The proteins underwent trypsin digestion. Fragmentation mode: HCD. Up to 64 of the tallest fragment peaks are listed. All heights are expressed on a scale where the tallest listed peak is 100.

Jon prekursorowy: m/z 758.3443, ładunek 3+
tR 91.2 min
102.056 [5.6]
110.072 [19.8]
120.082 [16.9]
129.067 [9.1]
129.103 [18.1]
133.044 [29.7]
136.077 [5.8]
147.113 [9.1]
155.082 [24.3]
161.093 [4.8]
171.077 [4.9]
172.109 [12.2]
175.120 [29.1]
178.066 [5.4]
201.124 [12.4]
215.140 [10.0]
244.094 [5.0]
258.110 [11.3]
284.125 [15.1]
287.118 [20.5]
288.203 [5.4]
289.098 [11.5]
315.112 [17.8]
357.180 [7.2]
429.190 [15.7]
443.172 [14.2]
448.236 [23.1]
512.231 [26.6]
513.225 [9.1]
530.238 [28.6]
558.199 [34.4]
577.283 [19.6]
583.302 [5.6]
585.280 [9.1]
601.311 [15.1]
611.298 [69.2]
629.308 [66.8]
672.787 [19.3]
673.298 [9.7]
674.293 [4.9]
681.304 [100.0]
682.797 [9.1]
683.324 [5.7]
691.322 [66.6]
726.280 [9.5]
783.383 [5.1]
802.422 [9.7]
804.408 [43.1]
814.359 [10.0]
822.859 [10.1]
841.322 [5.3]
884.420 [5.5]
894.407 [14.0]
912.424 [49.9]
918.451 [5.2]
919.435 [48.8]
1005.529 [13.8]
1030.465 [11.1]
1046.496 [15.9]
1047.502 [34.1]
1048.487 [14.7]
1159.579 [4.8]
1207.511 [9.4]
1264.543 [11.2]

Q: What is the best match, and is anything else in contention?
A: SGFHTVPGQ[+0.9840]PGC[+57.0215]QDINEC[+57.0215]LR (prob. 0.99)

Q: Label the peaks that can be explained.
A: 175.120 = y1, 288.203 = y2, 448.236 = y3, 577.283 = y4, 691.322 = y5, 804.408 = y6, 919.435 = y7, 1047.502 = y8, 1264.543 = y10, 681.304 = y11^2+, 822.859 = y14^2+, 429.190 = b4, 530.238 = b5, 629.308 = b6, 783.383 = b8, 912.424 = b9, 674.293 = y5-NH3, 1030.465 = y8-NH3, 672.787 = y11-NH3^2+, 512.231 = b5-H2O, 611.298 = b6-H2O, 894.407 = b9-H2O, 1048.487 = b11-H2O, 601.311 = a6, 155.082 = internal-PG, 201.124 = internal-TV, 244.094 = internal-QD, 284.125 = internal-PGQ[+0.9840], 289.098 = internal-C[+57.0215]Q, 315.112 = internal-PGC[+57.0215], 357.180 = internal-QDI, 443.172 = internal-PGC[+57.0215]Q, 558.199 = internal-PGC[+57.0215]QD, 102.056 = E immonium, 110.072 = H immonium, 120.082 = F immonium, 133.044 = C(cam) immonium